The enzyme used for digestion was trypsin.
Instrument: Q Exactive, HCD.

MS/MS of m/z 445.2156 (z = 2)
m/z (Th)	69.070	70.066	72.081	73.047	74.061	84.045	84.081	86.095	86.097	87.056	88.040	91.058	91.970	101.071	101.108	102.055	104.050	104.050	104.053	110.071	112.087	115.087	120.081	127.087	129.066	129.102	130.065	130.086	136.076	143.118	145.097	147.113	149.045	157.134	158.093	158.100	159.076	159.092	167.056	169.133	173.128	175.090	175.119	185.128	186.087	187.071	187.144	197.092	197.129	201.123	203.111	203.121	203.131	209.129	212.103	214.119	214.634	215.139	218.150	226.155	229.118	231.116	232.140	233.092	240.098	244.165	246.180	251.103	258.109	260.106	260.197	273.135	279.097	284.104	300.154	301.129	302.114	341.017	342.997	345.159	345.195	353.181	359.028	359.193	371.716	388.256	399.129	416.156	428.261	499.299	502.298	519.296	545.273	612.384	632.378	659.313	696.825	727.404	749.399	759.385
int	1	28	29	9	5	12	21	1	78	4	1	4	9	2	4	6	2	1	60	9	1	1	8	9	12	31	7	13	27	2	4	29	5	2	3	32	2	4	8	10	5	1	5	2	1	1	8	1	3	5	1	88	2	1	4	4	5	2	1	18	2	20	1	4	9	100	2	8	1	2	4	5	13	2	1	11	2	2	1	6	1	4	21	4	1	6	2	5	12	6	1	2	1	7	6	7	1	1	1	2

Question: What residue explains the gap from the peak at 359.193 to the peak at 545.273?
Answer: Spacing 186.080 -> tryptophan (W), residue mass 186.079.

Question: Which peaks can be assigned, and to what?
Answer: 147.113 y1, 244.165 y2, 359.193 y3, 545.273 y4, 659.313 y5, 231.116 b2, 345.159 b3, 129.102 y1-H2O, 130.086 y1-NH3, 226.155 y2-H2O, 203.121 a2, 214.119 VN internal, 273.135 NW-CO internal, 301.129 NW internal, 302.114 WD internal, 416.156 NWD internal, 70.066 immonium P, 72.081 immonium V, 84.081 immonium K-NH3, 87.056 immonium N, 88.040 immonium D, 101.108 immonium K, 104.053 immonium M, 159.092 immonium W

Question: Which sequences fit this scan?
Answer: MVNWDPK
Estimated confidence: 0.98

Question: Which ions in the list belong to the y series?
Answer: y1, y2, y3, y4 and y5.

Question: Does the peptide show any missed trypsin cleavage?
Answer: No site was missed.

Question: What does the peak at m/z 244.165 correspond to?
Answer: The peak at m/z 244.165 is the ion y2, which here means the last 2 residues (PK), charge 1+.